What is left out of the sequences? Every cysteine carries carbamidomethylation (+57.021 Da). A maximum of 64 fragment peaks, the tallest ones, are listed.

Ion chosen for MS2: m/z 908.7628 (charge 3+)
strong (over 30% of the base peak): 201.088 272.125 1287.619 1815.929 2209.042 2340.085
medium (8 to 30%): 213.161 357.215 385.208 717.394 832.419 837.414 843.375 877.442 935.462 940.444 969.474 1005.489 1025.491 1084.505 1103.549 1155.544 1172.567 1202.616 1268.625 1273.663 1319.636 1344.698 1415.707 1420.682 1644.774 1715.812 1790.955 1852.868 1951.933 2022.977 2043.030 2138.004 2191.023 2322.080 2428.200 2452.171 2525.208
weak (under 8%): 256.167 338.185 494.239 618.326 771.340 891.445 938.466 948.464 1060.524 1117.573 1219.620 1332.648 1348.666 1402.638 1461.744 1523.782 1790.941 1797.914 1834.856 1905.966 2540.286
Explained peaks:
y8	837.414
y9	938.466
y10	1025.491
y11	1172.567
y12	1319.636
y13	1420.682
y15	1644.774
y16	1715.812
y17	1852.868
y18	1951.933
y19	2022.977
y20	2138.004
y21	2209.042
y22	2340.085
b2	201.088
b3	272.125
b4	385.208
y11-NH3	1155.544
y17-H2O	1834.856
y21-H2O	2191.023
y22-H2O	2322.080
a4	357.215
Rank 1: AEALMADAVHASHTFFSTCGSSLSVK
Match confidence: almost certain
PTMs: only the fixed ones; Chemical formula: C117H182N32O39S2; Mass error: -0.6 ppm; Bond coverage: 16 of 25; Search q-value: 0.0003; Protein match: Arginine decarboxylase (speA, A0ABY3ZH06); Location: 72-97; Protein's organism: Streptomyces rimosus; Order not fixed by the main ion series: A1-E2, S12-H13, C19-K26

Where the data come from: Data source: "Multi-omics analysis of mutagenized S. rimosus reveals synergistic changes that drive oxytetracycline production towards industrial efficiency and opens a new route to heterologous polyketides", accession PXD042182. The sample was obtained from Streptomyces rimosus subsp. rimosus. Conditions of this sample: material: cells. Peptides were generated by digestion with trypsin. What were the spectra measured on? Q Exactive HF. Fragments with a clear isotope pattern were recalculated as singly charged ions.